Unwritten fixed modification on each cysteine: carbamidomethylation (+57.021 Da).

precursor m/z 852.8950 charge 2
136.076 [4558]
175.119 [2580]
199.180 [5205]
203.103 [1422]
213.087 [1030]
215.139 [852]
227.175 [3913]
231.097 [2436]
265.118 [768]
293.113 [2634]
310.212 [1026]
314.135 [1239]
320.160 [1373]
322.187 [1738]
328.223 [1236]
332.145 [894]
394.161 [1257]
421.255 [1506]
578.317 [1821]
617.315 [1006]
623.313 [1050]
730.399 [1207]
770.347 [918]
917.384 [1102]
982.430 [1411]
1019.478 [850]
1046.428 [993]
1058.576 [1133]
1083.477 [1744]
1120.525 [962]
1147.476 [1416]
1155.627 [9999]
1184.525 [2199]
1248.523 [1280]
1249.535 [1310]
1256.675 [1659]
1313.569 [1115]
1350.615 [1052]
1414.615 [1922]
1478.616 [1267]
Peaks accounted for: y1 at 175.12, a2 at 199.18, b2 at 227.18, b3-H2O at 310.21, int. TET-H2O at 314.14, y2 at 322.19, b3 at 328.22, int. TET at 332.15, y3 at 421.26, y5 at 623.31, y6 at 770.35, y7 at 917.38, y8-CH4SO at 982.43, y8 at 1046.43, y9-CH4SO at 1083.48, y9 at 1147.48, y10-CH4SO at 1184.53, y10 at 1248.52, y10 iso1 at 1249.54, y11-CH4SO at 1313.57, y12-CH4SO at 1414.62, y12 at 1478.62
What it could be:
1. ILTETTEM[Oxidation]M[Oxidation]SDVFR - 0.99
Modified residues: oxidation on M8 and oxidation on M9
Formula: C71H117N17O27S2
Calculated mass: 1703.7746 Da
Explained intensity: 51%
Backbone bonds with an ion: 11 of 13
Protein's organism: Methanothermobacter thermautotrophicus
Observed mass: 1703.775 Da
Residues the ladder does not order: S10-D11
Another precursor seems to contribute: GVYETPGGTILYAAHR (2+), giving b3 at 320.16, y5 at 617.32, y6 at 730.40, y10 at 1058.58, y11 at 1155.63, y12 at 1256.68

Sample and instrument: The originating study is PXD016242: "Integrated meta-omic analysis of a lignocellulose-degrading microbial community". The sample: organism: SEM1b microbial consortium (Ruminiclostridium thermocellum, Coprothermobacter proteolyticus, Methanothermobacter thermautotrophicus and others); material: cells from culture; medium: spruce cellulose medium; time: 23 h. The proteins had been digested by trypsin. Fragmentation: HCD; instrument: Q Exactive.